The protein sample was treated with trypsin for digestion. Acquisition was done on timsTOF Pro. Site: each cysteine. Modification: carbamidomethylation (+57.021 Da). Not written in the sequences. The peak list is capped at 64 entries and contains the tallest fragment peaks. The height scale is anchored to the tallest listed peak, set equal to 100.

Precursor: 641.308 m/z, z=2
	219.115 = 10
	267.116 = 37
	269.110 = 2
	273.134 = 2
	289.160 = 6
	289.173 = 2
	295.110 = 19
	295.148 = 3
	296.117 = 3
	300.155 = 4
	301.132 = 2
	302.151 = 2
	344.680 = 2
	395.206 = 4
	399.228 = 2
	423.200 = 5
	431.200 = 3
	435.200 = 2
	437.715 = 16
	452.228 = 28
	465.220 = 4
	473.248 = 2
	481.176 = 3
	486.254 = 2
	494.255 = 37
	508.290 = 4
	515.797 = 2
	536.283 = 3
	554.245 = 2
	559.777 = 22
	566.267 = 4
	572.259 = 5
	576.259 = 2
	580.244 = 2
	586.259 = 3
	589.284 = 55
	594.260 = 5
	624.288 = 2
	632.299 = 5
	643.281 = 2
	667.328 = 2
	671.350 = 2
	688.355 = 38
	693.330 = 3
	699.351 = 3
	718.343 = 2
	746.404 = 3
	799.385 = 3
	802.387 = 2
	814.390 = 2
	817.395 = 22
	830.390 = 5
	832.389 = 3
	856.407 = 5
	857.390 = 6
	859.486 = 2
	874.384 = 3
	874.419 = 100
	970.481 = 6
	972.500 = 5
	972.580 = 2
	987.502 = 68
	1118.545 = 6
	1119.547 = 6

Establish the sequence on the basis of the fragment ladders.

Neutral mass 1280.601 Da (precursor m/z 641.308, 2+).

Starting from water plus a proton (19.018), the y series reads from the C-terminus:
y 289.160: +270.142 = perhaps N + R (order unknown)
y 452.228: +163.068 = Y
y 589.284: +137.056 = H
y 688.355: +99.071 = V
y 817.395: +129.040 = E
y 874.419: +57.024 = G
y 987.502: +113.083 = L/I
y 1118.545: +131.043 = M
Going from the last y ion to the whole peptide (MH+): 163.06 = Y

For the b series, read from the N-terminus and start from a proton (1.007):
b2 295.110: +294.103 = perhaps F + M(+15.99), or M + Y (order unknown)
b4 465.220: +170.110 = perhaps A + V, or G + L/I (order unknown)
b5 594.260: +129.040 = E
b6 693.330: +99.070 = V
b7 830.390: +137.060 = H

What the steps support is YMLGEVHY<270.142>; they leave the rest open. I and L are not distinguished.

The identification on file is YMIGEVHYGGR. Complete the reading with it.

Gap 270.142 -> GGR (270.144)
The whole peptide comes to 1280.597 Da, against 1280.601 measured.

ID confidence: near certain
Assigned peaks: y3 at 289.160 | y4 at 452.228 | y5 at 589.284 | y5++ at 295.148 | y6 at 688.355 | y6++ at 344.680 | y7 at 817.395 | y8 at 874.419 | y8++ at 437.715 | y9 at 987.502 | y9++ at 494.255 | y10 at 1118.545 | y10++ at 559.777 | b2 at 295.110 | b4 at 465.220 | b5 at 594.260 | b6 at 693.330 | b7 at 830.390 | b10++ at 554.245 | y4-NH3 at 435.200 | y5-NH3 at 572.259 | y7-H2O at 799.385 | y8-H2O at 856.407 | y8-NH3 at 857.390 | y9-NH3 at 970.481 | b5-H2O at 576.259 | a2 at 267.116 | a5 at 566.267 | precursor-H2O++ at 632.299 | internal-HY-CO at 273.134 | internal-IGE at 300.155 | internal-HY at 301.132 | internal-MIG at 302.151 | internal-IGEV at 399.228 | internal-GEVH at 423.200 | internal-MIGE at 431.200 | y10 isotope at 1119.547